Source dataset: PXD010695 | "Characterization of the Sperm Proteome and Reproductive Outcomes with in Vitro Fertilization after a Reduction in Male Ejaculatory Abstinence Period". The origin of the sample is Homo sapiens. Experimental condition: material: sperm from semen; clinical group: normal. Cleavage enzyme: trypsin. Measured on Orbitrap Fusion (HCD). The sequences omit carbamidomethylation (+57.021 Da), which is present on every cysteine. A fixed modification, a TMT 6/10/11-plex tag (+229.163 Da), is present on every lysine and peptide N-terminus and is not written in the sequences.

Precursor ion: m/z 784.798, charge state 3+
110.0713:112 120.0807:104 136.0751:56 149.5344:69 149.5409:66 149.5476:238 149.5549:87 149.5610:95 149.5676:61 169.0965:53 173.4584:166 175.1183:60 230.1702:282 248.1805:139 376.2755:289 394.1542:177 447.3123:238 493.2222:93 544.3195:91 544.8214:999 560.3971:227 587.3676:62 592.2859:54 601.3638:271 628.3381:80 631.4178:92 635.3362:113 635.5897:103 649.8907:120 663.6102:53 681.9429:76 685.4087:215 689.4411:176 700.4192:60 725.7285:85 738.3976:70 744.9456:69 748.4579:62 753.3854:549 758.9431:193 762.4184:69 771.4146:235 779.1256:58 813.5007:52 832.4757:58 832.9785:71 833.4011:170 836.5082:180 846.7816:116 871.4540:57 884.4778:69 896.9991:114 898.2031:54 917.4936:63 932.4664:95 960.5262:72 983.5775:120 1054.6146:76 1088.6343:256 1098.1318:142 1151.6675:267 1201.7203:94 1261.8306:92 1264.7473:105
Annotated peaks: [(376.2755, "y1 +K"), (447.3123, "y2 +A"), (560.3971, "y3 +L"), (689.4411, "y4 +E"), (836.5082, "y5 +F"), (983.5775, "y6 +F"), (1054.6146, "y7 +A"), (1151.6675, "y8 +P"), (1264.7473, "y9 +I"), (1088.6343, "b6"), (544.8214, "b6(2+)"), (1201.7203, "b7 +I"), (601.3638, "b7(2+)"), (649.8907, "b8(2+) +P"), (685.4087, "b9(2+) +A"), (758.9431, "b10(2+) +F"), (832.4757, "b11(2+) +F"), (896.9991, "b12(2+) +E"), (779.1256, "prec-NH3(3+)"), (169.0965, "int PA"), (120.0807, "immonium F"), (230.1702, "intact tag"), (832.9785, "b11(2+) iso1")]
Best match: SGKLEDIPAFFELAK - high
Formula: C102[13C]12H181N20[15N]3O29 | Intensity explained: 51% | Backbone bonds with an ion: 9 of 14 | Protein match: Tetratricopeptide repeat protein 21A (TTC21A, Q8NDW8) | Residues: 1004-1018 | Organism: Homo sapiens | Neutral mass: 2351.372 Da